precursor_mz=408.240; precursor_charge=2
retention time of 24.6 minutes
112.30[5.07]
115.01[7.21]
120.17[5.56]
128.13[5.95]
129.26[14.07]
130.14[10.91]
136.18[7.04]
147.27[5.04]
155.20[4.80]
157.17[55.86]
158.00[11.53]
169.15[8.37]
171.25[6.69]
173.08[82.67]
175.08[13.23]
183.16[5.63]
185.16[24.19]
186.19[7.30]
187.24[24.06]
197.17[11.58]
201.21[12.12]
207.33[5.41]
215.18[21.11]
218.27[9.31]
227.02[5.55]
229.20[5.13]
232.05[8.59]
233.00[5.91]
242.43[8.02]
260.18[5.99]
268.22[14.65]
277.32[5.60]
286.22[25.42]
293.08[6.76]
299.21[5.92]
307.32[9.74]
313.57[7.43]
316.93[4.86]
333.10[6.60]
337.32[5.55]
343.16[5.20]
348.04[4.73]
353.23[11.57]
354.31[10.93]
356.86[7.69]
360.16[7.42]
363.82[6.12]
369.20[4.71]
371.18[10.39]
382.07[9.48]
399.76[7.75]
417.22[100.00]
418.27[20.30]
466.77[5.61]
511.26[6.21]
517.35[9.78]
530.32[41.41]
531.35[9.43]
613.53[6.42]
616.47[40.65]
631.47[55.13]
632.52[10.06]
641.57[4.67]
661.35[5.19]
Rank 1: ALTLGQGR [99%]
PTMs: none | Formula: C34H62N12O11 | Calculated mass: 814.4661 Da | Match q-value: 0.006 | Protein match: Putative oxidoreductase, putative amine oxidase (TK0001_4082, A0A2N9ATL2) | Protein's organism: Methylorubrum extorquens
Peaks accounted for: 157.17 [a_2], 175.08 [y_1], 185.16 [b_2], 215.18 [y_2-NH3], 232.05 [y_2], 268.22 [b_3-H2O], 286.22 [b_3], 343.16 [y_3-NH3], 360.16 [y_3], 417.22 [y_4], 418.27 [y_4 13C], 530.32 [y_5], 531.35 [y_5 13C], 631.47 [y_6], 632.52 [y_6 13C]

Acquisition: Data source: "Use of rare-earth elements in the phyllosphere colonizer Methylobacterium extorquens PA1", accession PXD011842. Organism of origin: Methylorubrum extorquens PA1. Sample details: strain: PA1; material: bacterial cells. Digestion protease: trypsin. Mass spectrometer: Orbitrap Fusion. Fragmentation method: HCD. Low-resolution MS/MS; allow 0.5 m/z on fragment masses.